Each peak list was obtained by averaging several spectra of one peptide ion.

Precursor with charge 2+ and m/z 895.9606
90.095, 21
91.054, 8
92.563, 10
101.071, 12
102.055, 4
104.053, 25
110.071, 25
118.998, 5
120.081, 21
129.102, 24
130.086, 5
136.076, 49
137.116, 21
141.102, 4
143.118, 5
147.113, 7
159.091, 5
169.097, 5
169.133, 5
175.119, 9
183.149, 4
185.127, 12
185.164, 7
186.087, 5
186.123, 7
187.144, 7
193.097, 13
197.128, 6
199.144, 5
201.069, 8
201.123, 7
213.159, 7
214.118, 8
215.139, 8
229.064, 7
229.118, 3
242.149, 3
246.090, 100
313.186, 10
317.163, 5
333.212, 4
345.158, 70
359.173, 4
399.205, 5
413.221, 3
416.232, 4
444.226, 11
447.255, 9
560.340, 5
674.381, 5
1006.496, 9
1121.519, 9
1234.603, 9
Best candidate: MNVVILDTGCANLNSVK
Conf.: 99%
Close rivals: n/a
From protein: Imidazole glycerol phosphate synthase subunit HisH (hisH, P60595); Position in protein: 1-17; Species: Escherichia coli; Stretches of unproven order: M1-N2, T8-A11, S15-V16
Peak labels: immonium M at 104.053, y1-H2O at 129.102, y1-NH3 at 130.086, y1 at 147.113, internal-VI-CO at 185.164, internal-AN at 186.087, internal-NV-CO at 186.123, internal-VV at 199.144, internal-LD-CO at 201.123, internal-VI at 213.159, internal-NV at 214.118, b2-NH3 at 229.064, internal-LD at 229.118, b2 at 246.090, internal-NVV at 313.186, a3 at 317.163, y3 at 333.212, b3 at 345.158, a4 at 416.232, b4 at 444.226, y4 at 447.255, y5 at 560.340, y6 at 674.381, y10 at 1006.496, y11 at 1121.519, y12 at 1234.603

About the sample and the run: The sample derives from Escherichia coli. The peptide ions were fragmented by HCD.